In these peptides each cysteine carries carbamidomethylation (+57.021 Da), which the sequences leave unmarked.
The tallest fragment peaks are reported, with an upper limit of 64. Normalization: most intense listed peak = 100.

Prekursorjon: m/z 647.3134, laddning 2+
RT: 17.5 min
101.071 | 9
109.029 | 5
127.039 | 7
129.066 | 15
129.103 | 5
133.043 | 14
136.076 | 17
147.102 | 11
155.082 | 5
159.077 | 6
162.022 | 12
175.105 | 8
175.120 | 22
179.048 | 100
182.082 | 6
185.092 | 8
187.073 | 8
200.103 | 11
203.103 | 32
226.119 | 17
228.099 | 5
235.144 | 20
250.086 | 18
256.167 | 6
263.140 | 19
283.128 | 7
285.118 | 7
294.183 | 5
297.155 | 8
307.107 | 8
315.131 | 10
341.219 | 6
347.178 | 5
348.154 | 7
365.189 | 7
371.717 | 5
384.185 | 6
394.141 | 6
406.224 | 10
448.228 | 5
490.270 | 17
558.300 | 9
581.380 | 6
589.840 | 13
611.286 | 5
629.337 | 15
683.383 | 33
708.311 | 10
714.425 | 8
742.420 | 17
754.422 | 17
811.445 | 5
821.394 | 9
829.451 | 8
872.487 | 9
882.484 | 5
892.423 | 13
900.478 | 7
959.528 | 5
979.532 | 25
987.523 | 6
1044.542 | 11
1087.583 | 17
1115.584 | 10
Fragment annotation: y1 179.048, y2 250.086, y3 307.107, y4 394.141, b6 558.300, b7 629.337, b8 742.420, b8++ 371.717, b9 829.451, b11 987.523, b12 1044.542, b13 1115.584, b9-H2O 811.445, b9-H2O++ 406.224, b10-H2O 882.484, a8 714.425, a11 959.528, a13 1087.583, C(cam) immonium 133.043
Hits:
1. RGSGTVALSASGAC [very high]
Molecular formula: C50H88N18O20S
Error: -1.6 ppm
Share of listed intensity explained: 36%
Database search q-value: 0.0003
Precursor neutral mass: 1292.612 Da
Residues whose order the peaks leave open: R1-V6

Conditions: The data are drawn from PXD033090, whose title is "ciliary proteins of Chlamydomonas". The biological material was derived from Chlamydomonas reinhardtii. Sample conditions: strain: 21gr (CC-1690, mt+); genotype: wild type; material: cilia. Enzyme used for proteolysis: trypsin. Precursors were fragmented using HCD; instrument: Q Exactive HF.